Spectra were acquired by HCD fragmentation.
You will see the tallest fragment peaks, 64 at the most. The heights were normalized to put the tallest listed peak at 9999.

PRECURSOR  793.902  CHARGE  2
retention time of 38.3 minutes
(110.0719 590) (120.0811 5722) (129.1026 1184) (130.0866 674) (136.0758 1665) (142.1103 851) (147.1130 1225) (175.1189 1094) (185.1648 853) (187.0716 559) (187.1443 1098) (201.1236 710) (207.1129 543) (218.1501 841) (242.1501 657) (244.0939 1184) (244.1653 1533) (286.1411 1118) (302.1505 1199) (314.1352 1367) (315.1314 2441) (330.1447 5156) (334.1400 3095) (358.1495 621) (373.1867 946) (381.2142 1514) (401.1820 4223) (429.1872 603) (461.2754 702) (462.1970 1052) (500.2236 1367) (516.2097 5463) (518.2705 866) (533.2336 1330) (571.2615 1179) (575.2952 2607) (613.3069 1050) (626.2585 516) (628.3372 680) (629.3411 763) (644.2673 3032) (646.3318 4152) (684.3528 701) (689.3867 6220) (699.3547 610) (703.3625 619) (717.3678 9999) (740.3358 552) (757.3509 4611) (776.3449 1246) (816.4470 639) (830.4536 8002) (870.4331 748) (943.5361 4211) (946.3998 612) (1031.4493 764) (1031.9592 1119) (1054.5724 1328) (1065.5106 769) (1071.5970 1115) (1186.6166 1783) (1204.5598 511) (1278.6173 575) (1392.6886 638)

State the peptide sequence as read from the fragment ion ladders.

Precursor m/z = 793.902, charge = 2+, neutral mass = 1585.789 Da.

Series: y; read from: C-terminus; start: water plus a proton (19.018):
y1 147.1130: +128.0952 = K
y2 218.1501: +71.0371 = A
y3 381.2142: +163.0641 = Y
y4 518.2705: +137.0563 = H
y5 575.2952: +57.0247 = G
y6 646.3318: +71.0366 = A
y7 717.3678: +71.0360 = A
y8 830.4536: +113.0858 = L/I
y9 943.5361: +113.0825 = L/I
y10 1071.5970: +128.0609 = Q
y11 1186.6166: +115.0196 = D
Delta (MH+ - last y): 400.18 = a gap (residues unknown)

b series, read from the N-terminus, beginning at a proton (1.007):
b 330.1447: +329.1374 = a gap (residues unknown)
b 401.1820: +71.0373 = A
b 516.2097: +115.0277 = D
b 644.2673: +128.0576 = Q
b 757.3509: +113.0836 = L/I
b 870.4331: +113.0822 = L/I

The steps fix <329.1374>ADQLLAAGHYAK, where a mass stands for residues that they leave open. Leu and Ile weigh the same, so both are written L.

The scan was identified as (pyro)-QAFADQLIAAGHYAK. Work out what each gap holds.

Gap 329.1374 -> (pyro)-QAF (329.138)
The whole peptide comes to 1585.789 Da, against 1585.789 measured.

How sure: high
Fragment ions:
* 717.37 = y7
* 830.45 = y8
* 120.08 = immonium F
* 516.21 = b5
* 330.14 = b3
* 757.35 = b7
* 401.18 = b4
* 943.54 = y9
* 646.33 = y6
* 334.14 = internal FAD
* 644.27 = b6
* 575.30 = y5
* 315.13 = internal ADQ
* 1186.62 = y11
* 136.08 = immonium Y
* 381.21 = y3
* 1054.57 = y10-NH3
* 147.11 = y1
* 302.15 = a3
* 129.10 = y1-H2O
* 244.09 = internal DQ
* 1071.60 = y10
* 462.20 = internal FADQ
* 373.19 = a4
* 518.27 = y4
* 218.15 = y2
* 870.43 = b8
* 201.12 = y2-NH3
* 130.09 = y1-NH3
* 242.15 = internal QL
* 358.15 = internal GHY
* 429.19 = internal AGHY
* 110.07 = immonium H
* 187.07 = internal AD
* 626.26 = b6-H2O